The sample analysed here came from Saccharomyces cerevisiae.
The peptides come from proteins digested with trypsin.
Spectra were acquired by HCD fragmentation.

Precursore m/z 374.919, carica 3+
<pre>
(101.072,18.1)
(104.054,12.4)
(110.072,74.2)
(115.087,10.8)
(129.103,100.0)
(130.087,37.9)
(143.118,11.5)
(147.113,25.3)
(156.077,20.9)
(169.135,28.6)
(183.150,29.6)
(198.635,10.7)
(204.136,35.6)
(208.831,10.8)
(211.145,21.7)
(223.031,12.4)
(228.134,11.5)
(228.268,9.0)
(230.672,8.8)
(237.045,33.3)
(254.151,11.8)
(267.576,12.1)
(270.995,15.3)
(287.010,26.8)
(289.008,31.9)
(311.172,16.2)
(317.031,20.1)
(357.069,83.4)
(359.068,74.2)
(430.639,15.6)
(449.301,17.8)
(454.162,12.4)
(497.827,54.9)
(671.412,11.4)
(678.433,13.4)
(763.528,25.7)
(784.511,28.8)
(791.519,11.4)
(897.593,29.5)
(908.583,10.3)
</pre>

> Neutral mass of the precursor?
It is 1121.735 Da, since (m/z − 1.00728) × 3 gives that value.

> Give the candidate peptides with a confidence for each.
KPLIRPTIGK
ID confidence: 99%

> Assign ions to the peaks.
147.113 → y_1
204.136 → y_2
784.511 → y_7
897.593 → y_8
449.301 → y_8²⁺
497.827 → y_9²⁺
129.103 → y_1-H2O
130.087 → y_1-NH3
678.433 → PLIRPT internal

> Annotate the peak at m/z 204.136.
m/z 204.136 is y_2: the last 2 residues (GK), charge 1+.